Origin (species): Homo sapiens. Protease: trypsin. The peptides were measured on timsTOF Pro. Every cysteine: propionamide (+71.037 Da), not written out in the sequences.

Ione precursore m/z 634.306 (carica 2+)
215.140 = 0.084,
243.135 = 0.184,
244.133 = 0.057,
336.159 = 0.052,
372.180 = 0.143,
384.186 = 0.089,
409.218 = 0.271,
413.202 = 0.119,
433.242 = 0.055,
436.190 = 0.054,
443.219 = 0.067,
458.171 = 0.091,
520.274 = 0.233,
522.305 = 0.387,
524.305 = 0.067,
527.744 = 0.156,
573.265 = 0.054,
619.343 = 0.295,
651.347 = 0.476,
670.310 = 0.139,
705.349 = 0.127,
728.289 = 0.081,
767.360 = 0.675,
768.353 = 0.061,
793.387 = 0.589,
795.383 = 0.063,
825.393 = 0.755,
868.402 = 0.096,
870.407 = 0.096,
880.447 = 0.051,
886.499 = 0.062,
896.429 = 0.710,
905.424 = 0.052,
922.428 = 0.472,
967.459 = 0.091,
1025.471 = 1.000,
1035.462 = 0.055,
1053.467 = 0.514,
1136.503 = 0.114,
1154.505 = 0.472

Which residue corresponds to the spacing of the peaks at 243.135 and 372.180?
A difference of 129.045 is observed; it matches glutamate (E), residue mass 129.043.

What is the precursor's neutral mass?
Subtract 1.00728 from the m/z and multiply the result by 2: 1266.597 Da.

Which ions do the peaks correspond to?
ion	m/z
y8	1025.47
y6	825.39
y7	896.43
y5	651.35
y9	1154.51
y4	522.31
y3	409.22
b2	243.14
b3	372.18
y6^2	413.20
y9-H2O	1136.50
a2	215.14
b6-H2O	728.29
b4	443.22

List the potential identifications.
1) IEEACEIYAR, firm